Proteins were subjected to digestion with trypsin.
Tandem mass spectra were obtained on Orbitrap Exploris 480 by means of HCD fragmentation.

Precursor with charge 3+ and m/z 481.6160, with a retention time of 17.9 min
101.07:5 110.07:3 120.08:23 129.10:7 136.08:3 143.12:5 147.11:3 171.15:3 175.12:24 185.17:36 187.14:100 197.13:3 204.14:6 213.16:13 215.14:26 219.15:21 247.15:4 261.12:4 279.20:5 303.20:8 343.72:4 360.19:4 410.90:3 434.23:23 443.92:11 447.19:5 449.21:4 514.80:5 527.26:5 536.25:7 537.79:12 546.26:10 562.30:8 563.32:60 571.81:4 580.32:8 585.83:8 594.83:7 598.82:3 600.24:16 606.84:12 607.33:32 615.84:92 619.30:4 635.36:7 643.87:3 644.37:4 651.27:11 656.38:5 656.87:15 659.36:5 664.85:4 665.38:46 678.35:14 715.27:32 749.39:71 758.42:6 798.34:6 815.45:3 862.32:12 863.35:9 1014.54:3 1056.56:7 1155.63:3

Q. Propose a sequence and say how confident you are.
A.
1) IVAMGREELLRR (secure, 99%)

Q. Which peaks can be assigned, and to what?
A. y1 = 175.12 | a2 = 185.17 | b2 = 213.16 | y4(2+) = 279.20 | y5(2+) = 343.72 | y10(3+) = 410.90 | y11(3+) = 443.92 | y8(2+) = 514.80 | y9-17(2+) = 571.81 | y9(2+) = 580.32 | y10-18(2+) = 606.84 | y10-17(2+) = 607.33 | y10(2+) = 615.84 | y11-18(2+) = 656.38 | y11-17(2+) = 656.87 | y11(2+) = 665.38